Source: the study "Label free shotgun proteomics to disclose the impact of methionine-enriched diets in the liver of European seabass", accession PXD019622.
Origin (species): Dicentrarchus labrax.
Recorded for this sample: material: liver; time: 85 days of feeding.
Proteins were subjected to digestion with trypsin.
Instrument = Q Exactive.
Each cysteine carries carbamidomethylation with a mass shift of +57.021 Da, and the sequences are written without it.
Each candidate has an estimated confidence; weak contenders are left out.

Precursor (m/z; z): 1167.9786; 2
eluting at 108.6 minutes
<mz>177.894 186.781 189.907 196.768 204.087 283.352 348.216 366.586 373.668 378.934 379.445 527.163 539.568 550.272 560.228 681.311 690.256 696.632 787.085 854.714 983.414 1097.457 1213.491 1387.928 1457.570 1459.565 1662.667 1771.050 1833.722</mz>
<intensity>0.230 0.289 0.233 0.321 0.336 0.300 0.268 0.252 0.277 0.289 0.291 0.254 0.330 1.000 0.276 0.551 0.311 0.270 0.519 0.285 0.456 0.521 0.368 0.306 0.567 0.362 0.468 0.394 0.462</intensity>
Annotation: 550.27 y6, 681.31 y7, 983.41 y10, 1097.46 y11, 1457.57 y15
Putative peptide: LGGGMSGGGGFGGMDNMGNMGGFGGR
Conf.: 60%
Runners-up: anything else 40%
Precursor neutral mass: 2333.943 Da